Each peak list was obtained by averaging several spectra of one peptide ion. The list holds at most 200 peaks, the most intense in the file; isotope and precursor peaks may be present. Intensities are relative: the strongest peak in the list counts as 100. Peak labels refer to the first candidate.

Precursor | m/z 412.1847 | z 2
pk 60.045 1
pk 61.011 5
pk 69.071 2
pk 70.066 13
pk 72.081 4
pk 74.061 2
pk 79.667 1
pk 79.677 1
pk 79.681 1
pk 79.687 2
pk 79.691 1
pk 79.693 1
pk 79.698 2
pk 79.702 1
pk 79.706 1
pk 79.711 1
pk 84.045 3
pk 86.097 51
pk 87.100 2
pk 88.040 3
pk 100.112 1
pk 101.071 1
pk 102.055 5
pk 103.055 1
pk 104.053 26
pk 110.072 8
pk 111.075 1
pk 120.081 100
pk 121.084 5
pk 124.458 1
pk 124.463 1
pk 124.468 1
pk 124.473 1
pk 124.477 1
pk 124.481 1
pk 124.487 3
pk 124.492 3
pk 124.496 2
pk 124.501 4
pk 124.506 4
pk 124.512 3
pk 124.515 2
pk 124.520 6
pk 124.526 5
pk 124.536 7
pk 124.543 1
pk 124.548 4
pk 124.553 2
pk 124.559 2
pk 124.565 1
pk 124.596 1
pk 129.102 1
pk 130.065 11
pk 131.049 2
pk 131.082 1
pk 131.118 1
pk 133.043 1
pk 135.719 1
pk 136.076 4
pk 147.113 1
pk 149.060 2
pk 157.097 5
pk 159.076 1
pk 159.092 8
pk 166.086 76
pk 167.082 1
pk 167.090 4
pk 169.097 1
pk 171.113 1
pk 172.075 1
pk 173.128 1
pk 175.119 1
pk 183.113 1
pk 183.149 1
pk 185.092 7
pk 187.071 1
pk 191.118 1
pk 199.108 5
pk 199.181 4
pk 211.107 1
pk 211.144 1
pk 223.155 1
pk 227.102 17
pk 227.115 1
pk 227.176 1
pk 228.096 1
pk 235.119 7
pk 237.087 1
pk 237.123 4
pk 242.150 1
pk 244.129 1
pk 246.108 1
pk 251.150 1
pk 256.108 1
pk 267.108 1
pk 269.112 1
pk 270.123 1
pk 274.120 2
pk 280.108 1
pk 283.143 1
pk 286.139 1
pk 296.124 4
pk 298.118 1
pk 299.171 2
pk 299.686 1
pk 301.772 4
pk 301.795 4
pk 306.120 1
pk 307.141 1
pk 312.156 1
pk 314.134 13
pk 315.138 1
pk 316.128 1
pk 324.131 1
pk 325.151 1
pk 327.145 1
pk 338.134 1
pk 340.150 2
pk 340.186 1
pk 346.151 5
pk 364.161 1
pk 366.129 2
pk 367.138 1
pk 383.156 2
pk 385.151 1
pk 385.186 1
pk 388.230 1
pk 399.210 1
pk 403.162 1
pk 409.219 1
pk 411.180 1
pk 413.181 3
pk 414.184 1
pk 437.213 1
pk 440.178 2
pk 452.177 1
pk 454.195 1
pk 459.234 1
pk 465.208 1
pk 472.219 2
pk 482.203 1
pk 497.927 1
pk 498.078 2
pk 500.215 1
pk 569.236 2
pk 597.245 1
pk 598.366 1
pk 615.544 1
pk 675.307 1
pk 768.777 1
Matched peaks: y1 at 166.086 | y2 at 237.123 | b2 at 185.092 | b3 at 314.134 | b4 at 500.215 | b2-18 at 167.082 | b3-18 at 296.124 | b4-18 at 482.203 | b5-18 at 569.236 | a1 at 60.045 | a2 at 157.097 | a3 at 286.139 | a4 at 472.219 | internal-SA-28 at 131.082 | internal-SA at 159.076 | internal-PE-28 at 199.108 | internal-PE at 227.102 | internal-WS-18 at 256.108 | internal-WS at 274.120 | internal-EW-18 at 298.118 | internal-EW at 316.128 | internal-EWS-18 at 385.151 | internal-EWS at 403.162 | internal-PEW at 413.181 | immonium P at 70.066 | immonium E-18 at 84.045 | immonium E at 102.055 | immonium F at 120.081 | immonium W at 159.092 | immonium F isotope at 121.084 | y1 isotope at 167.090 | b3 isotope at 315.138 | internal-PEW isotope at 414.184
Candidates, best first:
#1 SPEWSAF (prob. 0.98)
PTMs: none; Elemental formula: C39H50N8O12; Explained intensity: 52%; Bond coverage: 5 of 6; Order taken from the database: S1-P2

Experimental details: The biological material was derived from Escherichia coli. MS/MS fragmentation: HCD.